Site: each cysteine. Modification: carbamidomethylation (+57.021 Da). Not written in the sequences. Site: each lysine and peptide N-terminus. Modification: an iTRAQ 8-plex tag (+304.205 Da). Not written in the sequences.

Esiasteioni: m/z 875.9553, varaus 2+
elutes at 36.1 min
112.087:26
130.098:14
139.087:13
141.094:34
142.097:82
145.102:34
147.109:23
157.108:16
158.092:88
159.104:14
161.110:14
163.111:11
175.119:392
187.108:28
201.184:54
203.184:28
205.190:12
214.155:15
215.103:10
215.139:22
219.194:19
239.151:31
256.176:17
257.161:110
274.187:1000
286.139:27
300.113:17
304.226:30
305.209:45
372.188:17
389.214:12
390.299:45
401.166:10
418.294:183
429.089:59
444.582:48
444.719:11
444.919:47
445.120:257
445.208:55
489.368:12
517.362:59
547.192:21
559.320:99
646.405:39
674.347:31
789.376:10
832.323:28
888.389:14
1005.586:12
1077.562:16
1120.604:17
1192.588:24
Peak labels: 175.119 -> y1 | 274.187 -> y2 | 389.214 -> y3 | 559.320 -> y5 | 674.347 -> y6 | 789.376 -> y7 | 418.294 -> b1 | 517.362 -> b2 | 646.405 -> b3 | 1077.562 -> b6 | 1192.588 -> b7 | 157.108 -> y1-H2O | 158.092 -> y1-NH3 | 256.176 -> y2-H2O | 257.161 -> y2-NH3 | 372.188 -> y3-NH3 | 390.299 -> a1 | 489.368 -> a2 | 187.108 -> internal DV-CO | 215.103 -> internal DV | 286.139 -> internal DGI | 401.166 -> internal DDGI | 547.192 -> internal CRDD | 112.087 -> imm(R-NH3) | 305.209 -> intact tag
Putative peptide: IVECRDDGIDVR (99%)
Chemical formula: C65[13C]7H123N22[15N]O25S
Backbone bonds with an ion: 9 of 11
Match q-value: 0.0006
Source protein: E3 ubiquitin-protein ligase HECTD3 (Hectd3, F1LVZ9)
Protein positions: 353-364
Residues the ladder does not order: C4-R5, G8-I9

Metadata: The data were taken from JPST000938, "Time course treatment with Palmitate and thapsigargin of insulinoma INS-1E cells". The sample was obtained from Rattus rattus. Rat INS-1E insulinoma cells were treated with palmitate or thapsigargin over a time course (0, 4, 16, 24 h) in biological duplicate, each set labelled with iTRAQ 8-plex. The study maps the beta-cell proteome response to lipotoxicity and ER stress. Sample details: material: INS-1E insulinoma cells; strain: INS-1E. The peptides result from digestion with trypsin. Run on LTQ Orbitrap Velos, fragmented with HCD.